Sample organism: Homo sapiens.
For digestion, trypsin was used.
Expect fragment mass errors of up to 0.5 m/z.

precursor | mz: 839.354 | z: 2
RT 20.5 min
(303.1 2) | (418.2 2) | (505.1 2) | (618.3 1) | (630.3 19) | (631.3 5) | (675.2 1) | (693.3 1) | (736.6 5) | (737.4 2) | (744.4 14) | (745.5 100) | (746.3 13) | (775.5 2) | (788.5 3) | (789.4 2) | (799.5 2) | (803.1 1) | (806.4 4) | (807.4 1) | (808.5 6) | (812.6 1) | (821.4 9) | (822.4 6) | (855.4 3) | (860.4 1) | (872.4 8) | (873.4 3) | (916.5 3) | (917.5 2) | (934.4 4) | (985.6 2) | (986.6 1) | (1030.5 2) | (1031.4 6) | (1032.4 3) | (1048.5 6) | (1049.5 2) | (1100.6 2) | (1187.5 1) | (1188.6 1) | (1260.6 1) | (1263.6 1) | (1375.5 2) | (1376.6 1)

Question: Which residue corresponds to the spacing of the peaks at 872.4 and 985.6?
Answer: The observed gap, 113.2, agrees with the residue mass of leucine or isoleucine (L/I), 113.1.

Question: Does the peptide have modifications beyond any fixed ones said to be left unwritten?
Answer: Affirmative: dioxidation on M5.

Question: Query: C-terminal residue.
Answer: R, that is, arginine.

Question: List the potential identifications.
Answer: TSPEM[Dioxidation]DIQNPDDGAR (confidence 0.90)

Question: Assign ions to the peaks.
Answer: y3 = 303.1; y4 = 418.2; y6 = 630.3; y6 isotope = 631.3; b6 = 693.3; y7 = 744.4; y13^2+ = 745.5; b7 = 806.4; b7 isotope = 807.4; y8-17 = 855.4; y8 = 872.4; y8 isotope = 873.4; b8-18 = 916.5; b8 = 934.4; y9 = 985.6; y9 isotope = 986.6; b9-18 = 1030.5; b9-17 = 1031.4; b9-17 isotope = 1032.4; b9 = 1048.5; b9 isotope = 1049.5

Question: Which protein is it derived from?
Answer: Proliferation marker protein Ki-67 (MKI67, P46013), residues 3127 to 3141.